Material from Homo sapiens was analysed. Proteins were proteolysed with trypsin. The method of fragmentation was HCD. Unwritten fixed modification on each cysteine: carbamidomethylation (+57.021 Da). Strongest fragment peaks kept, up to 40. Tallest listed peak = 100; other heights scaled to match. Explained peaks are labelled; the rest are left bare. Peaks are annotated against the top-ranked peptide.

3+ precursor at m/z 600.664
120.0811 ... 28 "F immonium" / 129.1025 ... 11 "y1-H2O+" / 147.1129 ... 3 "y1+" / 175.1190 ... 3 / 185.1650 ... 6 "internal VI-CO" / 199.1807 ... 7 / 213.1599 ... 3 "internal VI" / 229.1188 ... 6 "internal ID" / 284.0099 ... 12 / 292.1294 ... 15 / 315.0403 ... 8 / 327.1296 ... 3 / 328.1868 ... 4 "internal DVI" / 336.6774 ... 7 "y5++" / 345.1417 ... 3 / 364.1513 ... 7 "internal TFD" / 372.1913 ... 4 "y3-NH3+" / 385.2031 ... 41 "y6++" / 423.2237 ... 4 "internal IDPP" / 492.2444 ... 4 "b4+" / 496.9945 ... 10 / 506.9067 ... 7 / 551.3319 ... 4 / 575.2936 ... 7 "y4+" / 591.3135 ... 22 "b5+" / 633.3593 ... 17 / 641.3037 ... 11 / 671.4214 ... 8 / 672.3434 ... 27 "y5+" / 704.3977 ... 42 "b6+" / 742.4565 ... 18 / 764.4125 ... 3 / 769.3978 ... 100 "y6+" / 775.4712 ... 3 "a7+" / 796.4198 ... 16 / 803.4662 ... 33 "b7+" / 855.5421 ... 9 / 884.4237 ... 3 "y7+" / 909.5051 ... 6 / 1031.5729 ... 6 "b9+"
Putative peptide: KTFDVIVIDPPWQNK (99%)
Modifications: none | Calculated monoisotopic mass: 1798.9618 Da | Bond coverage: 9 of 14 | Precursor neutral mass: 1798.970 Da | Order not shown by the fragments: K1-D4, W12-N14